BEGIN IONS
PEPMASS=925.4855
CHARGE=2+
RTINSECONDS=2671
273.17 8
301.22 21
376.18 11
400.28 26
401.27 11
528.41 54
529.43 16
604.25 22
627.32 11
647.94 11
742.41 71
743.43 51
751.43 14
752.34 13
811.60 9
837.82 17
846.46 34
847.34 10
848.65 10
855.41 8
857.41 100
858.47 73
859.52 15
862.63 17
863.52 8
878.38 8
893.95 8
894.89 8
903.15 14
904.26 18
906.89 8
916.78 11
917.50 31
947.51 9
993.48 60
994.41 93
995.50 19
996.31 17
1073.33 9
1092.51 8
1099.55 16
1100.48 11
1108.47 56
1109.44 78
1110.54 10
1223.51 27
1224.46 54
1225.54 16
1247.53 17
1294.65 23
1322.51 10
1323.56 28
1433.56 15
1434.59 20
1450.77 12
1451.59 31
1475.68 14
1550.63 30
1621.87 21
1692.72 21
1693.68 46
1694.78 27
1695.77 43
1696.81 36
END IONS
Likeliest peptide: [TMT6plex]-AVQVDDNQFC[Nethylmaleimide]K[TMT6plex] (99%)
Precursor error: +6.4 ppm
Cleavages seen: 9 of 10
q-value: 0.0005
Protein match: Suppressor of IKBKE 1 (Sike1, Q9CPR7)
Location: 155-165
Observed mass: 1848.956 Da
Stretches of unproven order: N7-Q8
Identified fragments:
a1+	273.17
b1+	301.22
y1+	376.18
b2+	400.28
b3+	528.41
b3+ iso1	529.43
y2+	604.25
b4+	627.32
b5+	742.41
y3+	751.43
b6+	857.41
precursor-H2O++	916.78
y5+	993.48
b8+	1099.55
b8+ iso1	1100.48
y6+	1108.47
y7+	1223.51
y8+	1322.51
y9-NH3+	1433.56
y9+	1450.77

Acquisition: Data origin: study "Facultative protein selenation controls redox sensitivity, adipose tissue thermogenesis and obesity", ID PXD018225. organism=Mus musculus. Digestion: trypsin. Fragmentation: CID; instrument: LTQ Orbitrap Velos. Fragment masses are of low resolution, good to about 0.5 m/z.